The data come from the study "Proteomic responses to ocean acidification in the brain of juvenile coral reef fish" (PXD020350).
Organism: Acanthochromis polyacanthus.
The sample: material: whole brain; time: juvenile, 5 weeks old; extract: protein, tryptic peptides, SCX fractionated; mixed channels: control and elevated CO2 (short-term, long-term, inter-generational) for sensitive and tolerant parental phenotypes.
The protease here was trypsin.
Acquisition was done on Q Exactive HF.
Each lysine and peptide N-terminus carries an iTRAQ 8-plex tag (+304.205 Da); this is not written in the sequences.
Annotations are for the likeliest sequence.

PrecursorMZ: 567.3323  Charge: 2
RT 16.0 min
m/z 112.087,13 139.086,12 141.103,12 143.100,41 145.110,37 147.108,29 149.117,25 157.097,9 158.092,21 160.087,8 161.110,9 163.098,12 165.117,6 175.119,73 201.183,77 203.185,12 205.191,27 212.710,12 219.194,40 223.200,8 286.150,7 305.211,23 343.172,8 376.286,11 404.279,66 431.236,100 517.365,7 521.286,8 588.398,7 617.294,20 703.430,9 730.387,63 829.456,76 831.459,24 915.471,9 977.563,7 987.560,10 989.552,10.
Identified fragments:
175.119,y1
431.236,y5
617.294,y7
730.387,y8
404.279,b1
517.365,b2
588.398,b3
703.430,b4
158.092,y1-NH3
286.150,y3-NH3
343.172,y4-NH3
376.286,a1
112.087,imm. R-NH3
305.211,whole tag
ID: VLADAGGAR (99%)
Elemental formula: C41[13C]7H84N15[15N]O15 | Calculated mass: 1132.6507 Da | Matched intensity: 45% | Bond coverage: 5 of 8 | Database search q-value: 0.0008 | Organism: Acanthochromis polyacanthus | Neutral mass: 1132.650 Da | Residues whose order the peaks leave open: A5-A8